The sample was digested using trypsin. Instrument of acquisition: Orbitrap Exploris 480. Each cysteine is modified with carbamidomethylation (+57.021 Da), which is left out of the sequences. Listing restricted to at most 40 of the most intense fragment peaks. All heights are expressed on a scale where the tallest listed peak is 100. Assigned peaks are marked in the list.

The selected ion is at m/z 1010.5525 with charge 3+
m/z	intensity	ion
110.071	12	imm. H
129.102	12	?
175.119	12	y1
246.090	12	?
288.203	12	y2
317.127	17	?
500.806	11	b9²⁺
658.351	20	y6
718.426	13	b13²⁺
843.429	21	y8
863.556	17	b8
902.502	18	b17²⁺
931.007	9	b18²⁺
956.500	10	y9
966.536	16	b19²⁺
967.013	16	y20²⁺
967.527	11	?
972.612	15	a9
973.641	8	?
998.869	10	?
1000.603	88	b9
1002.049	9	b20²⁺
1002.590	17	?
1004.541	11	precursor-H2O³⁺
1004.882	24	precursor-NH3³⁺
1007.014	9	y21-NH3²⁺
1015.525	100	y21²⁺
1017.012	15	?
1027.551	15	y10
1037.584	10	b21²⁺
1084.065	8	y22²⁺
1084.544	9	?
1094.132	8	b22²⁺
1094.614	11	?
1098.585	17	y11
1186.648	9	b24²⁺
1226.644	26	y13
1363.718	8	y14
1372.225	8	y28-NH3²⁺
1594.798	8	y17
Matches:
  RLPQLVGVHPPLQGSSHGAAAIGQPSGELR (prob. 0.90)
PTMs: none | Formula: C132H217N43O39 | Intensity explained: 82% | Bond coverage: 14 of 29 | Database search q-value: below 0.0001 | Measured neutral mass: 3028.636 Da